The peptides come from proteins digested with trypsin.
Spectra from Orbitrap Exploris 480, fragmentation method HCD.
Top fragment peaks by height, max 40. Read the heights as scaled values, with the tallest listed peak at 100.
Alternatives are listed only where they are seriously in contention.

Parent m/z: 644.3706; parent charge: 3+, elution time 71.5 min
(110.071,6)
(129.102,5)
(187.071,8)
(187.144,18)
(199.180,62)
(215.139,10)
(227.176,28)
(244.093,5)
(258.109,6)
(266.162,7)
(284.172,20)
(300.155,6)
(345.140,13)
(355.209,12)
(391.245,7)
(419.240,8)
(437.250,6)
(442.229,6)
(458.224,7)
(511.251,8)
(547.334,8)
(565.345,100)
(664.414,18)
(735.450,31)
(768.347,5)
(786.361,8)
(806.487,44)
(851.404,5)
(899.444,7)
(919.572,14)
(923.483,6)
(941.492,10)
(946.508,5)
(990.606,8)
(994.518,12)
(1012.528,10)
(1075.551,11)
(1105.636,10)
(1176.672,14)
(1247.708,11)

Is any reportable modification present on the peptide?
Negative.

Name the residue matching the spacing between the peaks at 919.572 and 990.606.
A gap of 71.034 fits alanine (A), residue mass 71.037.

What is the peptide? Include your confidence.
LLTGGELAADALAAVPLAHK
Reliability: 0.99

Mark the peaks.
110.071 [Imm-H]; 129.102 [y1-H2O]; 187.071 [int GE]; 187.144 [int LT-CO]; 199.180 [a2]; 215.139 [int LT]; 227.176 [b2]; 244.093 [int GGE]; 258.109 [int AAD]; 266.162 [y2-H2O]; 284.172 [y2]; 300.155 [int GEL]; 345.140 [int TGGE]; 355.209 [y3]; 419.240 [int PLAH]; 565.345 [y5]; 664.414 [y6]; 735.450 [y7]; 806.487 [y8]; 919.572 [y9]; 923.483 [b10-H2O]; 941.492 [b10]; 990.606 [y10]; 994.518 [b11-H2O]; 1012.528 [b11]; 1105.636 [y11]; 1176.672 [y12]; 1247.708 [y13]

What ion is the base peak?
m/z 565.345 corresponds to y5, i.e. the last 5 residues (PLAHK), charge 1+.

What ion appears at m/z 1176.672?
For m/z 1176.672, the assignment is y12: the last 12 residues (ADALAAVPLAHK), charge 1+.

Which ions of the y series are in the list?
y2, y3, y5, y6, y7, y8, y9, y10, y11, y12 and y13.